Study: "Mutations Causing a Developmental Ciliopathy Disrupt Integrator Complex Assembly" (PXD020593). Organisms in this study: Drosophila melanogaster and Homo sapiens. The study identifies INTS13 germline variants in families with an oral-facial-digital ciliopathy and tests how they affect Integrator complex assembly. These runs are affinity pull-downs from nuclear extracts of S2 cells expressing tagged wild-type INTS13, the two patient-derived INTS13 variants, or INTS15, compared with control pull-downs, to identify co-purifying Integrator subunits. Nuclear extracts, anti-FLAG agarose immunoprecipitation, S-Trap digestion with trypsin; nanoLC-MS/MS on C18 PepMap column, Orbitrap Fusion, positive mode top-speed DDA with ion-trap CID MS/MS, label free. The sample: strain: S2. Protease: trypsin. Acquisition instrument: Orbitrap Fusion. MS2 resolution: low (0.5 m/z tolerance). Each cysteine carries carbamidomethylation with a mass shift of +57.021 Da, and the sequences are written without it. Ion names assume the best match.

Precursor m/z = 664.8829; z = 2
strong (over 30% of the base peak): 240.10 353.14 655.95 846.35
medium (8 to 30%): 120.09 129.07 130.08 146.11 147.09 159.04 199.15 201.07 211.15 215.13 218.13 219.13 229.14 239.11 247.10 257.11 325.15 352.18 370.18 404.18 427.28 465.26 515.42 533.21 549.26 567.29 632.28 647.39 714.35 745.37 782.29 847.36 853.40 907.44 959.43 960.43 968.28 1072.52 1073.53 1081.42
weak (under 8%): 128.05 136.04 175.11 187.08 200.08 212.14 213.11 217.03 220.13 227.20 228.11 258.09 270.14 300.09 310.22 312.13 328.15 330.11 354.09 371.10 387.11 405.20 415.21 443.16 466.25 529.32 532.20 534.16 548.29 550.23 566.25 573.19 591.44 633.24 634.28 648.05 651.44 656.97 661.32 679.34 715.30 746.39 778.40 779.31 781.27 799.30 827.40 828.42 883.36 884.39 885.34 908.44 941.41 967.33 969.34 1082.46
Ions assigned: 147.09 y1 +K; 218.13 y2 +A; 404.18 y3 +W; 533.21 y4 +E; 632.28 y5 +V; 745.37 y6 +L; 846.35 y7 +T; 959.43 y8 +L; 1072.52 y9 +L; 257.11 b2 +QQ; 370.18 b3 +L; 129.07 y1-H2O; 201.07 y2-NH3; 387.11 y3-NH3; 828.42 y7-H2O; 941.41 y8-H2O; 239.11 b2-H2O; 240.10 b2-NH3; 352.18 b3-H2O; 353.14 b3-NH3; 465.26 b4-H2O; 566.25 b5-H2O; 567.29 b5-NH3; 679.34 b6-H2O; 778.40 b7-H2O; 907.44 b8-H2O; 229.14 a2; 655.95 precursor-H2O(2+); 159.04 imm. W; 354.09 b3-NH3+i; 405.20 y3+i; 534.16 y4+i; 633.24 y5+i; 746.39 y6+i; 847.36 y7+i; 960.43 y8+i; 1073.53 y9+i
Possible sequences: {"QQLLTLVEWAK": "99%"}
Molecular formula: C62H101N15O17
Intensity explained: 59%
Species: Drosophila melanogaster
Measured neutral mass: 1327.751 Da